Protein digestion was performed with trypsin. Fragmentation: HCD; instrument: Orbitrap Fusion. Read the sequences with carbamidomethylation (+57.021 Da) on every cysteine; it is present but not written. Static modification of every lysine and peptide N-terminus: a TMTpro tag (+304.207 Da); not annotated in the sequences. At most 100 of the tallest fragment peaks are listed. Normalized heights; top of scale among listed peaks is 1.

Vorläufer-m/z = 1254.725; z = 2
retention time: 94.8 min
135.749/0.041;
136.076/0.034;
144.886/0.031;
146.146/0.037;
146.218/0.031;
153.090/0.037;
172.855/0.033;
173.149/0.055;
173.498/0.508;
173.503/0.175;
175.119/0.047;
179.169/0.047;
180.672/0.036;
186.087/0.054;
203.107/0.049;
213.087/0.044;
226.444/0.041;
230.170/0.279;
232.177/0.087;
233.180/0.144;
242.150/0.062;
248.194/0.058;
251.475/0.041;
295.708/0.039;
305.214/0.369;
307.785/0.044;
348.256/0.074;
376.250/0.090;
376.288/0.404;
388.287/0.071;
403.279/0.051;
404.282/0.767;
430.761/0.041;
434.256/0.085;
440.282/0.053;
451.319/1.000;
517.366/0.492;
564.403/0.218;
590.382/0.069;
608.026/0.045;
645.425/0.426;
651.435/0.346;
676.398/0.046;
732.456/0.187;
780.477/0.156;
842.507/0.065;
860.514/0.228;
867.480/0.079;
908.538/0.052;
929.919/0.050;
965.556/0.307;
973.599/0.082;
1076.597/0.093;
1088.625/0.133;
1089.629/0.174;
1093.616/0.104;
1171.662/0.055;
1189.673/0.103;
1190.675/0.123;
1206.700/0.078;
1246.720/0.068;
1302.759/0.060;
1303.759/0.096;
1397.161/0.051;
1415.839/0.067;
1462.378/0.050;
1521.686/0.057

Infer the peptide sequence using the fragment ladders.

The 2+ precursor at m/z 1254.725 corresponds to a neutral mass of 2507.435 Da.

y fragments, read from the C-terminus, starting with one water and one proton (19.018):
y1 451.319: +432.301 = K(+304.21)
y2 564.403: +113.084 = L/I
y3 651.435: +87.032 = S
y4 780.477: +129.042 = E
y5 908.538: +128.061 = Q
y6 965.556: +57.018 = G
y7 1093.616: +128.060 = Q
y8 1206.700: +113.084 = L/I
Gap between the last y ion and the whole peptide (MH+): 1301.74 = an open gap

b fragments, read from the N-terminus, starting with one proton (1.007):
b1 404.282: +403.275 = V with the terminal +304.21
b2 517.366: +113.084 = L/I
b3 645.425: +128.059 = Q
b4 732.456: +87.031 = S
b5 860.514: +128.058 = Q
b6 973.599: +113.085 = L/I
b7 1088.625: +115.026 = D
b8 1189.673: +101.048 = T
b9 1302.759: +113.086 = L/I
b10 1415.839: +113.080 = L/I

matched_peptide = VLQSQLDTLLQGQESIK; calculated_mass = 2507.446 Da. The ladders do not distinguish L from I.

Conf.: 0.99
Annotation: 186.087 [int(QG)]; 242.150 [int(LQ)]; 305.214 [cleaved tag]; 376.288 [a_1]; 404.282 [b_1]; 451.319 [y_1]; 517.366 [b_2]; 564.403 [y_2]; 645.425 [b_3]; 651.435 [y_3]; 732.456 [b_4]; 780.477 [y_4]; 842.507 [b_5-H2O]; 860.514 [b_5]; 908.538 [y_5]; 965.556 [y_6]; 973.599 [b_6]; 1076.597 [y_7-NH3]; 1088.625 [b_7]; 1089.629 [b_7 M+1]; 1093.616 [y_7]; 1171.662 [b_8-H2O]; 1189.673 [b_8]; 1190.675 [b_8 M+1]; 1206.700 [y_8]; 1302.759 [b_9]; 1415.839 [b_10]